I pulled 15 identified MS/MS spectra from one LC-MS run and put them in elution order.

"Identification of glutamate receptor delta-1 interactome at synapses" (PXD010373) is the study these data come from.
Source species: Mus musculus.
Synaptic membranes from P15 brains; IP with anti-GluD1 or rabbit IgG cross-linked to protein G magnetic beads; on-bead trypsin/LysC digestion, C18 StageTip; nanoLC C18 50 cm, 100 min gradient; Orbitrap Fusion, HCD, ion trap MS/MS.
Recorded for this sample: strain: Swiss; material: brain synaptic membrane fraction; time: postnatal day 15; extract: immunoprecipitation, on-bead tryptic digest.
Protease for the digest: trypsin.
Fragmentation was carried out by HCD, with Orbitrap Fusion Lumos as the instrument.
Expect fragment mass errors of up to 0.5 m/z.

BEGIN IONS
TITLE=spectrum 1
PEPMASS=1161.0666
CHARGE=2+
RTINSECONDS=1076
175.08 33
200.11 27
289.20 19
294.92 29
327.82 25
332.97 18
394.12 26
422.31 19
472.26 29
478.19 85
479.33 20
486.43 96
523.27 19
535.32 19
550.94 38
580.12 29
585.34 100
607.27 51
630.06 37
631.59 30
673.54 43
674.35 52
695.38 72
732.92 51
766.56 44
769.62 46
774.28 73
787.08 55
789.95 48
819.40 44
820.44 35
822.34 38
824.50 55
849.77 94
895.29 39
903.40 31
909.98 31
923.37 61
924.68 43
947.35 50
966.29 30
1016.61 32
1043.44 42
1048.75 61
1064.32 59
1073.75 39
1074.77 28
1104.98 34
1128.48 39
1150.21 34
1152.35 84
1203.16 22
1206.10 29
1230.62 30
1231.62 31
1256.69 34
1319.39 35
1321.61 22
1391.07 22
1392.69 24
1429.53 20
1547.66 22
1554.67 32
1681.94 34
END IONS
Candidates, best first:
  TSPSHHRQPSDTSETTGLVQR: highly likely, 90%
Intensity explained: 12%
Marked peaks:
ion	m/z
y1	175.08
y6	673.54
y7	774.28
y8	903.40
prec-H2O^2	1152.35
b11	1230.62
b14	1547.66

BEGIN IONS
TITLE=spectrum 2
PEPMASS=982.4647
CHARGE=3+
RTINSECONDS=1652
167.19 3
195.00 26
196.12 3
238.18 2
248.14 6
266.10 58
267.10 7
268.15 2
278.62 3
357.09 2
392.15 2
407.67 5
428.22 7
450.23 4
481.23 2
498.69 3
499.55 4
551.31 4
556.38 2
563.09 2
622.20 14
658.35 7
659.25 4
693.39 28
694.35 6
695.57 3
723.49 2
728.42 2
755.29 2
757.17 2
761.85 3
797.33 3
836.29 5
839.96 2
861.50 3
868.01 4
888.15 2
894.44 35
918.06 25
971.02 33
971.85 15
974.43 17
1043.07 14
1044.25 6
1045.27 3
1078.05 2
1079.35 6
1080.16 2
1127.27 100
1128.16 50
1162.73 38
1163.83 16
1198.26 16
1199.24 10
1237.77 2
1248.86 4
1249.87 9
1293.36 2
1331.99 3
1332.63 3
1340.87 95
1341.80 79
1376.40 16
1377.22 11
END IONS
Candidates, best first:
  GHAPSTAAPAPSPAPMSSSVQSDEERQPR: highly likely, 90%
Intensity explained: 60%
Marked peaks:
ion	m/z
a2	167.19
b2	195.00
a3	238.18
b3-H2O	248.14
b3	266.10
y4^2	278.62
y6^2	407.67
b5	450.23
b6	551.31
y4	556.38
b7	622.20
b8	693.39
b8+i	694.35
y6-NH3	797.33
b10	861.50
y26^3	894.44
y27^3	918.06
y19^2	1043.07
y21^2	1127.27
y22^2	1162.73
y23^2	1198.26
y24^2	1248.86
y26^2	1340.87
y27^2	1376.40

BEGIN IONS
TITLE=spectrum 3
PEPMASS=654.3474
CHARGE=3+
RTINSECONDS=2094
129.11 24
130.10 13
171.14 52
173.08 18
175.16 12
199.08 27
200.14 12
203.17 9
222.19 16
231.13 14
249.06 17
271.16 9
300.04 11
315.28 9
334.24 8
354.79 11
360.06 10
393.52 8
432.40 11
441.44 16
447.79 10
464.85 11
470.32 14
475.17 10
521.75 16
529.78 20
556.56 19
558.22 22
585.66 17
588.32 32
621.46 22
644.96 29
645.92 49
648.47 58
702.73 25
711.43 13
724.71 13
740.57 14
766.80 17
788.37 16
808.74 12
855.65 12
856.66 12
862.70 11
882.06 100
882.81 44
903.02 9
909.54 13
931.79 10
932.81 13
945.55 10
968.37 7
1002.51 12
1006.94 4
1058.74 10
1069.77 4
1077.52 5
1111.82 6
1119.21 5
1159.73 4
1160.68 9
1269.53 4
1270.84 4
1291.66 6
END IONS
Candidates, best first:
  VVTEEIMTTTTITEKHK: almost certain, 99%
Intensity explained: 47%
Marked peaks:
ion	m/z
y1-H2O	129.11
a2	171.14
b2	199.08
y4^2	271.16
b3	300.04
y9^2	529.78
b5	558.22
y15^3	588.32
y16^3	621.46
y11^2	645.92
prec-H2O^3	648.47
y12^2	702.73
y7	856.66
y15^2	882.06
y16^2	931.79
y9	1058.74
a10	1077.52
y10	1159.73
a12	1291.66

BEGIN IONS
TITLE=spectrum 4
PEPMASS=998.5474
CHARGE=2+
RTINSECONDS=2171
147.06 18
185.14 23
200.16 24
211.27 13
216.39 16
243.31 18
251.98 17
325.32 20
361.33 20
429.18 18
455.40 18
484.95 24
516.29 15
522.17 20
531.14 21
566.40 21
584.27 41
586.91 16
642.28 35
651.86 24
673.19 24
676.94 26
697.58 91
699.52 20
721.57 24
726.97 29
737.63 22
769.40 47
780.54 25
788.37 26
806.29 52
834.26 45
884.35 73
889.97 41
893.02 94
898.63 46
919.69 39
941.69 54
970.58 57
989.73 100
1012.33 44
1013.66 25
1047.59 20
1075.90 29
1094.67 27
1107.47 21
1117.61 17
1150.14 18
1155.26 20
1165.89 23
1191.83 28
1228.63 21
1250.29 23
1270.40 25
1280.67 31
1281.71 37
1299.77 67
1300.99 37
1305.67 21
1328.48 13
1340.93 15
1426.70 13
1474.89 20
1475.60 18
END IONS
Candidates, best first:
  IVGGKEIPGHSGEIGAYIAK: highly likely, 90%
Intensity explained: 26%
Marked peaks:
ion	m/z
y1	147.06
a2	185.14
y2-H2O	200.16
b5	455.40
b6-H2O	566.40
b6	584.27
b7	697.58
b10-H2O	970.58
prec-H2O^2	989.73
b11	1075.90
y13	1299.77
a16	1474.89

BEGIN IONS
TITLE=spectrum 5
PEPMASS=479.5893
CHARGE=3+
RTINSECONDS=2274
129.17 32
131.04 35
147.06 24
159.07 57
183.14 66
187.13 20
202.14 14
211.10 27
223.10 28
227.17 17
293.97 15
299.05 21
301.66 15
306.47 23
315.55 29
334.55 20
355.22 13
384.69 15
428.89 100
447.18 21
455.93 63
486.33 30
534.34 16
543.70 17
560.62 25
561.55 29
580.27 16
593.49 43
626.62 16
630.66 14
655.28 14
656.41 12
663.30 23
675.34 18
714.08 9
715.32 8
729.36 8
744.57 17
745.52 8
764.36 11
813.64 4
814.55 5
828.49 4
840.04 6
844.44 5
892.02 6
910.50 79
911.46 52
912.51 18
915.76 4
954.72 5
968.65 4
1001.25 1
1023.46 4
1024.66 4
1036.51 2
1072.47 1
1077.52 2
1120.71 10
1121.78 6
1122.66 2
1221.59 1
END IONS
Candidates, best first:
  ASGTPLPEHTWLK: almost certain, 99%
Intensity explained: 31%
Marked peaks:
ion	m/z
y1-H2O	129.17
a2	131.04
y1	147.06
b4-H2O	299.05
y7^2	455.93
y9^2	560.62
b11-H2O^2	580.27
y6	813.64
y7	910.50
y7+i	911.46
y8	1023.46
y9	1120.71
y9+i	1121.78
y10	1221.59

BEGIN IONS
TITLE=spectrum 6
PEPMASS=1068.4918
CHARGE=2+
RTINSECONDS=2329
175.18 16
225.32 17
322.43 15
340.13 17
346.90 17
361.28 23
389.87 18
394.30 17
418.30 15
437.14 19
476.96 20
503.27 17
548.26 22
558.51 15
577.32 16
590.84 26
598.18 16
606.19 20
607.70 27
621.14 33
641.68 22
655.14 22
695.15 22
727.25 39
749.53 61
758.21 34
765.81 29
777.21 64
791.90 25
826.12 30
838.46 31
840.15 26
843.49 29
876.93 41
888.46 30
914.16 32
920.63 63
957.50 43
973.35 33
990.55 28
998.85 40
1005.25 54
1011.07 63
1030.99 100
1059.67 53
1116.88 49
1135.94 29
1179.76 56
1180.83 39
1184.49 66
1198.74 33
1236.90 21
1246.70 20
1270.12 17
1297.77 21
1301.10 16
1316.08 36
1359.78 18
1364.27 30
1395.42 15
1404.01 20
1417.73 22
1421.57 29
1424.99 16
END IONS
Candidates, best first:
  SSYSSQHGGGVSPQSLSEWR: highly likely, 90%
Intensity explained: 11%
Marked peaks:
ion	m/z
y1 or b2	175.18
y2	361.28
y4	577.32
b7 or y6	777.21
b18^2 or y7-NH3	888.46
prec-H2O^2	1059.67
y13 or b14	1359.78

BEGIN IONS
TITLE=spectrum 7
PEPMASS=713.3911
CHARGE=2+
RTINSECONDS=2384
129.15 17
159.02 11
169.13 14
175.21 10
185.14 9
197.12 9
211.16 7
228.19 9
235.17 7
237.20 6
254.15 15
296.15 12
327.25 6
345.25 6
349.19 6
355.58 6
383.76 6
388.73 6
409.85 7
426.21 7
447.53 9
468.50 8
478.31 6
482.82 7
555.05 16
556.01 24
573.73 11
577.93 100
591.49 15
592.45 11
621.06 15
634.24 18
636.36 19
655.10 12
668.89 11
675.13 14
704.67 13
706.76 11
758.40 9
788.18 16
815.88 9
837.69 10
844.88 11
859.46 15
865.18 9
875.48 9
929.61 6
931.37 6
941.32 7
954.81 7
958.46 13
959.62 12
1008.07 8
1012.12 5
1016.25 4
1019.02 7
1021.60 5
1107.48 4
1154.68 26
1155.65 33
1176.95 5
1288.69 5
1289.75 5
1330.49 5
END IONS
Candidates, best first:
  ASIPVVTYYERK: highly likely, 90%
Intensity explained: 33%
Marked peaks:
ion	m/z
y1-H2O	129.15
b2	159.02
b3-H2O	254.15
b5	468.50
y9^2	577.93
y10^2	634.24
prec-H2O^2	704.67
y5	758.40
y6	859.46
y7	958.46
y9	1154.68

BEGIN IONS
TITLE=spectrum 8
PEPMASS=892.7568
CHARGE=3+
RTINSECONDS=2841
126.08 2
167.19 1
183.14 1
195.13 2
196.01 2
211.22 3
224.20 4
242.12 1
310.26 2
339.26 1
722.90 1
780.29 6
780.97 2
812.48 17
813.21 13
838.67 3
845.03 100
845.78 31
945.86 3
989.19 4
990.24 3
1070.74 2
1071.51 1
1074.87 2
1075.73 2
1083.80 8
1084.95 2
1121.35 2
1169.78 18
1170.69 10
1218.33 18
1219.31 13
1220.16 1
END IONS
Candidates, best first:
  GSPPPTYSPSMRPTYMSVADEHLR: highly likely, 90%
Intensity explained: 63%
Marked peaks:
ion	m/z
b3-H2O	224.20
b3	242.12
b4	339.26
y20^3	780.29
y21^3	812.48
y22^3	845.03
y16^2	945.86
y17^2	989.19
y18^2	1070.74
y19^2	1121.35
y20^2	1169.78
y21^2	1218.33

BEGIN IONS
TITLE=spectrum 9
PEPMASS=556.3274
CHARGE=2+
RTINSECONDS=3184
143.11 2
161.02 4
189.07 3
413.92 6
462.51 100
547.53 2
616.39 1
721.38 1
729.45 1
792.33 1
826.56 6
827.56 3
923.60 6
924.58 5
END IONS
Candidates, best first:
  STPPLQLLSR: highly likely, 90%
Intensity explained: 94%
Marked peaks:
ion	m/z
a2	161.02
b2	189.07
y7^2	413.92
y8^2	462.51
prec-H2O^2	547.53
y5	616.39
y6	729.45
y7	826.56
y7+i	827.56
y8	923.60

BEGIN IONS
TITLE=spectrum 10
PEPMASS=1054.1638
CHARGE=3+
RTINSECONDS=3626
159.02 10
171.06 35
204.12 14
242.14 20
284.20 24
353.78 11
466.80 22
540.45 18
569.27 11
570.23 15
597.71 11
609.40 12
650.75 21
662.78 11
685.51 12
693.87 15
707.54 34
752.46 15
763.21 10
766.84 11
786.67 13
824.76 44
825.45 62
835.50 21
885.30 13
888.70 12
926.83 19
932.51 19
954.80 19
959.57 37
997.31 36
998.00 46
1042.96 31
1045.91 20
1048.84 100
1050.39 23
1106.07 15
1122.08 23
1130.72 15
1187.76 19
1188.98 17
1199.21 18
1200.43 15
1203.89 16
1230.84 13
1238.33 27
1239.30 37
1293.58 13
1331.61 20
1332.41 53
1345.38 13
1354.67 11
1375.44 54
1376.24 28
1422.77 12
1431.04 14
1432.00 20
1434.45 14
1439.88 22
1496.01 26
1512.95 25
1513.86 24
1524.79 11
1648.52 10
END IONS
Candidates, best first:
  AVLQSWTDNERLVPNDGADFPEHSSYGR: almost certain, 99%
Intensity explained: 29%
Marked peaks:
ion	m/z
imm(W)	159.02
b2	171.06
b3	284.20
y6^2	353.78
y8^2	466.80
y9^2	540.45
y5	569.27
b6	685.51
b12^2	707.54
y15^2	824.76
y7	835.50
y8	932.51
b20-H2O^2	1106.07
y20^2	1130.72
y24^2	1375.44
y26^2	1496.01
b13	1512.95
b13+i	1513.86

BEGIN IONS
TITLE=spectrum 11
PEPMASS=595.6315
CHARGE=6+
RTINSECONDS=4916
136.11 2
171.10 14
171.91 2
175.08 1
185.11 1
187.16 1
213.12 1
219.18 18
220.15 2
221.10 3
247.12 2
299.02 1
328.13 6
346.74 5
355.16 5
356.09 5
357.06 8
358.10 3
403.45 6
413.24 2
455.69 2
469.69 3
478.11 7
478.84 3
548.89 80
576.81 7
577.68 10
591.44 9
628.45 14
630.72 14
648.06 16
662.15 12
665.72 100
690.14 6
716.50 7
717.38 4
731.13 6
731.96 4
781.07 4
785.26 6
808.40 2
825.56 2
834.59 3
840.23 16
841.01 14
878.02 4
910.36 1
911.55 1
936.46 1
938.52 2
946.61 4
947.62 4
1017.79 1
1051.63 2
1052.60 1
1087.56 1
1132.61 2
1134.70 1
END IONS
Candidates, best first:
  DMGEHRVILPDDVRDFIEHLDRPPGSSYFR: highly likely, 90%
Intensity explained: 18%
Marked peaks:
ion	m/z
imm(Y)	136.11
a2	219.18
b2	247.12
b7^2	413.24
y8^2	455.69
b8^2	469.69
y10^2	591.44
y11^2	648.06
y13^2	781.07
b7	825.56
y21^3	840.23
y22^3	878.02
b9	1051.63
b9+i	1052.60

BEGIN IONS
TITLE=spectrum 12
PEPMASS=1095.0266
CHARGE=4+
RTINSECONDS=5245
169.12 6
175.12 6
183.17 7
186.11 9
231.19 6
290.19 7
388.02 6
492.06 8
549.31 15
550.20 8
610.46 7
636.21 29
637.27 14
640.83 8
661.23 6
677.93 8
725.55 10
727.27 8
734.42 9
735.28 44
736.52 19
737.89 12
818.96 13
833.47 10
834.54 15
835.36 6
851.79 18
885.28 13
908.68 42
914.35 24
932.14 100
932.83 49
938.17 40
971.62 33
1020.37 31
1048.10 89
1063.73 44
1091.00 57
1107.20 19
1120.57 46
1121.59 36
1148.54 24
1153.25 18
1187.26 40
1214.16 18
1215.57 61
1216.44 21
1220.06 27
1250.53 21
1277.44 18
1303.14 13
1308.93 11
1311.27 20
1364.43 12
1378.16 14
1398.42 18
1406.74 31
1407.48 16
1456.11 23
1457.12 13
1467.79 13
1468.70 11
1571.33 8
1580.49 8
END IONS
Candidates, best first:
  LWDFRDPSIHSVNVFQGHTDTVTSAVFTVGDNVVSGSDDR: almost certain, 99%
Intensity explained: 35%
Marked peaks:
ion	m/z
y1	175.12
y2	290.19
y3-NH3	388.02
y4	492.06
y5	549.31
y12^2	610.46
y6	636.21
y6+i	637.27
y13^2	661.23
b11^2	677.93
b12^2	727.27
y14^2	734.42
y7	735.28
b6	833.47
y8	834.54
y8+i	835.36
b22^3	851.79
b23^3	885.28
b24^3	914.35
b25^3	938.17
b16^2	971.62
y10	1063.73
y11	1120.57
b10-NH3	1250.53
b26^2	1456.11
y14	1467.79
y14+i	1468.70

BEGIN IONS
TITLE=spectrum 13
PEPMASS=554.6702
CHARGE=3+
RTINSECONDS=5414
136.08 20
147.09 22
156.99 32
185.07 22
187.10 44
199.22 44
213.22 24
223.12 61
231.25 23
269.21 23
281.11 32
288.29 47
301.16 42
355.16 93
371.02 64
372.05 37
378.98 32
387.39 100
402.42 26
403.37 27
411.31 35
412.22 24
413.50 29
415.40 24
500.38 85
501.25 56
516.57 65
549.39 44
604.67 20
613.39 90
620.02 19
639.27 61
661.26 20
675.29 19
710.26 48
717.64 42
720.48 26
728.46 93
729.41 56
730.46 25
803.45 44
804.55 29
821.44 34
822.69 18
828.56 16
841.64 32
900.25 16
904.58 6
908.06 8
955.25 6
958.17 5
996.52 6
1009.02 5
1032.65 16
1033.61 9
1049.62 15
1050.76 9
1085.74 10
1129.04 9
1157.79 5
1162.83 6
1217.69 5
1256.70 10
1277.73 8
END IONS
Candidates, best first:
  QIHVLETLDLLVLR: almost certain, 99%
Intensity explained: 32%
Marked peaks:
ion	m/z
y2	288.29
y3	387.39
b7-H2O^2	402.42
b7^2	411.31
y4	500.38
y5	613.39
b6	720.48
y6	728.46
y6+i	729.41
b7	821.44
y7	841.64
b9	1049.62
b9+i	1050.76
b10	1162.83

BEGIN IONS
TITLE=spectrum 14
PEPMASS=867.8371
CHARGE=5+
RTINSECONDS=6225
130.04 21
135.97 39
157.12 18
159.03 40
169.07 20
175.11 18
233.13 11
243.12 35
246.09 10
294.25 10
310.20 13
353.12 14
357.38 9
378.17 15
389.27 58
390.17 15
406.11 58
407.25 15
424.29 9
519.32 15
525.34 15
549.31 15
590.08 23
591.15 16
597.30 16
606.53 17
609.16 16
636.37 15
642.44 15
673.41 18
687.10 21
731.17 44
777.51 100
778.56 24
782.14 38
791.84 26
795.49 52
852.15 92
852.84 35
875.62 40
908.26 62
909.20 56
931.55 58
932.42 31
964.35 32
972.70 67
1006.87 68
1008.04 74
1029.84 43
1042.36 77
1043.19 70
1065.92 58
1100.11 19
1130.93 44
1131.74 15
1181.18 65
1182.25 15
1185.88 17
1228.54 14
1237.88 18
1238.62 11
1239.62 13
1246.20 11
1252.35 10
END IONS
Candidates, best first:
  QGPSPVSPNALDRTAAWLLTMNAQLLEDEGLGPDPPHRDR: highly likely, 90%
Intensity explained: 43%
Marked peaks:
ion	m/z
y1-H2O	157.12
imm(W)	159.03
b2-NH3	169.07
y1	175.11
b4-NH3	353.12
y6^2	389.27
b6-NH3	549.31
y11^2	609.16
b7-NH3	636.37
y12^2	673.41
y6	777.51
y6+i	778.56
b16^2	782.14
y14^2	795.49
y15^2	852.15
b18^2	931.55
y26^3 or y17^2	972.70
y18^2	1008.04
y20^2	1130.93
y21^2	1181.18
y33^3 or y22-H2O^2	1228.54
y22^2	1237.88

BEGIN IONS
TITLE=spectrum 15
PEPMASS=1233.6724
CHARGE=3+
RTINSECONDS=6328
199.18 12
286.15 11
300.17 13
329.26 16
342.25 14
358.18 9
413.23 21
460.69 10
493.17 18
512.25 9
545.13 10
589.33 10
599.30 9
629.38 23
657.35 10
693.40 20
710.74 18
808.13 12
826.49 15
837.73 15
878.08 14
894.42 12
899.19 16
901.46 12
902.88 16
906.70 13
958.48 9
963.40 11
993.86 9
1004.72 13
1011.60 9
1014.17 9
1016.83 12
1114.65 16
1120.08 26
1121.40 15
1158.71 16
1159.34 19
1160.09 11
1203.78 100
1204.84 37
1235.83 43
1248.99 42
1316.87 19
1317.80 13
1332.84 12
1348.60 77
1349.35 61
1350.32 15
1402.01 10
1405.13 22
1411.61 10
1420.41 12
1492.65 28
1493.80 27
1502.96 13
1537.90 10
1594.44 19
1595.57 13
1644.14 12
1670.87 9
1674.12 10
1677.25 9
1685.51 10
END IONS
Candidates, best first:
  LLDAVDTYIPVPTRDLDKPFLLPVESVYSIPGR: highly likely, 90%
Intensity explained: 43%
Marked peaks:
ion	m/z
a2	199.18
y3	329.26
b3	342.25
b4	413.23
b5	512.25
y15^2	837.73
y16^2	901.46
b9 or b18-H2O^2	1004.72
y31^3	1158.71
y11	1203.78
y11+i	1204.84
b22^2	1248.99
y12	1316.87
y12+i	1317.80
y24^2	1348.60
y25^2	1405.13
b25^2	1411.61
b14-NH3	1537.90
y28^2	1594.44
y29^2	1644.14
y15	1674.12